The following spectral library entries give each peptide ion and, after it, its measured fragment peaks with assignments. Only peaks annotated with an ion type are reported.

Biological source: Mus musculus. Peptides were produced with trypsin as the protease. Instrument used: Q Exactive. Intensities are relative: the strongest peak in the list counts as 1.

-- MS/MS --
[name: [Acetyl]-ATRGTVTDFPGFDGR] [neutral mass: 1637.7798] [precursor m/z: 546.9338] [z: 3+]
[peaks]
120.081(0.81) (imm F)
155.081(0.11) (PG internal)
158.091(0.08) (y1-NH3)
201.123(0.06) (TV internal)
217.081(0.07) (TD internal)
232.139(0.49) (y2)
324.658(0.35) (y6²⁺)
371.200(0.09) (b3)
494.233(0.11) (y4)
529.273(0.13) (b5)
551.253(0.45) (y5)
600.341(0.10) (a6)
628.341(0.15) (b6)
648.307(0.61) (y6)
844.412(1.00) (b8)
Certainty: 99%